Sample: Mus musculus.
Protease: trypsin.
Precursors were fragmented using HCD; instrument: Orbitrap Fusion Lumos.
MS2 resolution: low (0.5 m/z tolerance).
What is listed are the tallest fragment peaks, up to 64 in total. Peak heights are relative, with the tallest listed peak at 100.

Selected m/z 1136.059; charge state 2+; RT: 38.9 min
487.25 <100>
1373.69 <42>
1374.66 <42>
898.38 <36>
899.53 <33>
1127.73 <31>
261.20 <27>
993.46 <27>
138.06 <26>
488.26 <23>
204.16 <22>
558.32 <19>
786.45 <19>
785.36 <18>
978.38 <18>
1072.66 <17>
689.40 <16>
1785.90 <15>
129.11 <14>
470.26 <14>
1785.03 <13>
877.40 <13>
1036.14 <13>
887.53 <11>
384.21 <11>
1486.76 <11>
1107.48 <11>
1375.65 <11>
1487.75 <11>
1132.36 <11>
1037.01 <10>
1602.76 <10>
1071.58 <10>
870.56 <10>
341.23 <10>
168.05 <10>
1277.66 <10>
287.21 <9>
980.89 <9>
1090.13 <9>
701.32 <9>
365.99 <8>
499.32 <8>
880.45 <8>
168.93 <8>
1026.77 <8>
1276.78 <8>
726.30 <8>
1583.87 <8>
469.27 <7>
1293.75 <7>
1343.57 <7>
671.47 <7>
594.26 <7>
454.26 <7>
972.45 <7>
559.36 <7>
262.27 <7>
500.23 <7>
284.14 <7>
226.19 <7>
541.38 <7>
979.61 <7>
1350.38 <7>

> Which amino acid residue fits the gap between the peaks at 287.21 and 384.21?
Observed 97.00, residue mass 97.05, matched to proline (P).

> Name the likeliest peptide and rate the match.
KASPGTQDLPGIQTGMMAPENK (confidence 99%)

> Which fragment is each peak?
129.11 → y1-H2O
261.20 → y2
287.21 → b3
384.21 → b4
469.27 → y4-H2O
470.26 → y4-NH3
487.25 → y4
488.26 → y4 iso1
541.38 → y5-NH3
558.32 → y5
559.36 → y5 iso1
671.47 → y6-H2O
689.40 → y6
785.36 → b8
870.56 → a9
877.40 → y8
880.45 → b9-H2O
898.38 → b9
978.38 → y9
993.46 → y19(2+)
1276.78 → y12 or b13-NH3
1293.75 → b13
1373.69 → y13
1374.66 → y13 iso1
1486.76 → y14
1487.75 → y14 iso1
1583.87 → y15-H2O

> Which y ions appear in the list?
y2, y4, y5, y6, y8, y9, y13, y14 and y19.

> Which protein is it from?
Centrosomal protein of 170 kDa (Cep170, Q6A065), residues 310 to 331.

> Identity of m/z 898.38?
m/z: 898.38 | Ion: b9 | Description: the first 9 residues (KASPGTQDL), charge 1+

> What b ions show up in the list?
b3, b4, b8, b9 and b13.